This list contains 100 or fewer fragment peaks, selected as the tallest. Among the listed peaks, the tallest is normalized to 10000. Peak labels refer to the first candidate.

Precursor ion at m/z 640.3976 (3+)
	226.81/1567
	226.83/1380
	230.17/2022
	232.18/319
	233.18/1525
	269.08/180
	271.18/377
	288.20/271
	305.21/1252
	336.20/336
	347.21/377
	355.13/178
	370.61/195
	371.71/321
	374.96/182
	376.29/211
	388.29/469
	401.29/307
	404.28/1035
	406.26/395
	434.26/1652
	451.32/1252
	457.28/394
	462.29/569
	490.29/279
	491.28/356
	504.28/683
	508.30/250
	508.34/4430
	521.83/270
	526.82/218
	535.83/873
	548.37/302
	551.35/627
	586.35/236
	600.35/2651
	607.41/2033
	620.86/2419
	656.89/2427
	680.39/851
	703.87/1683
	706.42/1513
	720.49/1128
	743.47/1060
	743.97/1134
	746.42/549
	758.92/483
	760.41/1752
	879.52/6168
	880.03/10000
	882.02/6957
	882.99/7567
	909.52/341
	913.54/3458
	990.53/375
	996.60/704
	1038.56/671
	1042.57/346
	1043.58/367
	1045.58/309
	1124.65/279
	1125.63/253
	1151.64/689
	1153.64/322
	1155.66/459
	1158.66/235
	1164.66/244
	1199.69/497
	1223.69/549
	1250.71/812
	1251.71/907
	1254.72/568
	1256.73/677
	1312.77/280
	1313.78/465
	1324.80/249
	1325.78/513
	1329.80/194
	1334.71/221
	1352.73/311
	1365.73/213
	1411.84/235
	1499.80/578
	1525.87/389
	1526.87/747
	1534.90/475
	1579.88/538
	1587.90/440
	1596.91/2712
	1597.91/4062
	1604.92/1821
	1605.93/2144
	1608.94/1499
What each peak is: 451.32 -> y1 +K[TMTpro] | 508.34 -> y2 +G | 607.41 -> y3 +V | 720.49 -> y4 +L | 996.60 -> y6 +FE | 743.47 -> y8++ +GK[TMTpro] | 434.26 -> b1 +[TMTpro]-E | 491.28 -> b2 +G | 462.29 -> b3++ +K[TMTpro] | 535.83 -> b4++ +F | 1199.69 -> b5 +E | 600.35 -> b5++ | 1312.77 -> b6 +L | 656.89 -> b6++ | 1411.84 -> b7 +V | 706.42 -> b7++ | 406.26 -> a1 | 305.21 -> tag ion | 743.97 -> y8++ isotope
First choice: [TMTpro]-EGK[TMTpro]FELVGK[TMTpro]
Est. probability: 99%
Calculated monoisotopic mass: 1918.1709 Da
Bonds covered: 8 of 8
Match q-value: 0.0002
Measured neutral mass: 1918.171 Da

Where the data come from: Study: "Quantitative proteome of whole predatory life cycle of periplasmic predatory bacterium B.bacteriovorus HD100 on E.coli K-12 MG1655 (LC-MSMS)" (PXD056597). The sample was obtained from Bdellovibrio bacteriovorus HD100. The sample: strain: HD100 and K-12 MG1655; material: cell pellet; genotype: wild type; medium: Ca/HEPES buffer. Enzymatic digestion was performed using trypsin. Instrument for these spectra: Orbitrap Fusion Lumos.